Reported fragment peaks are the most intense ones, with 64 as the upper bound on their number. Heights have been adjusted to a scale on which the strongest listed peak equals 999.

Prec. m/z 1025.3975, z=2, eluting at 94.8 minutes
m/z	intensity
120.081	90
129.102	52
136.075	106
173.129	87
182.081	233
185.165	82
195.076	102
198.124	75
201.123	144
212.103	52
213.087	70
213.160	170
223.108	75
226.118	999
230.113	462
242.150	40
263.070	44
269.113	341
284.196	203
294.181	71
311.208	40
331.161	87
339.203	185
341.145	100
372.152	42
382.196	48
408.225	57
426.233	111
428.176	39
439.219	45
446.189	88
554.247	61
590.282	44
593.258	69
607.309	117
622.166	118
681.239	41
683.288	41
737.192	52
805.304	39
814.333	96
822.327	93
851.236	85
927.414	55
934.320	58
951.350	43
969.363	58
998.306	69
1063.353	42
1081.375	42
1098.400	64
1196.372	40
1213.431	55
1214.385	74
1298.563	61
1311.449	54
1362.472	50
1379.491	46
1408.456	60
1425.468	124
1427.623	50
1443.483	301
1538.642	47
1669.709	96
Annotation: 120.081: imm. F, 136.075: imm. Y, 173.129: IS-CO internal, 182.081: y1, 198.124: PQ-CO internal, 201.123: IS internal, 212.103: b2-H2O, 213.087: b2-NH3, 226.118: PQ internal, 230.113: b2, 242.150: QI internal, 263.070: DM[Oxidation] internal, 269.113: y2, 331.161: b3, 339.203: PQI internal, 341.145: DPQ internal, 382.196: y3, 426.233: PQIS internal, 428.176: b4-H2O, 446.189: b4, 590.282: y5-NH3, 593.258: b5, 607.309: y5, 805.304: b7-NH3, 822.327: b7, 951.350: b8-H2O, 969.363: b8, 1081.375: b9-NH3, 1098.400: b9, 1213.431: b10, 1379.491: b12-CH4SO, 1425.468: b12-H2O, 1443.483: b12
Matches:
#1 TQTDFNDM[Oxidation]EDDDPQISY (almost certain)
Modified residues: oxidation on M8; Formula: C84H120N20O38S; Calculated mass: 2048.7793 Da; Mass error: +0.6 ppm; Share of listed intensity explained: 67%; Bond coverage: 12 of 16; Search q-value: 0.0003; Order not shown by the fragments: T1-Q2, N6-D7, P13-Q14

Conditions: Sample organism: Homo sapiens. Sample conditions: strain: MOLM-14; material: cells; genotype: NRAS G12C; extract: multiplexed kinase inhibitor bead enrichment. The peptides result from digestion with trypsin. Instrument used: Q Exactive HF. Fragmentation used: HCD.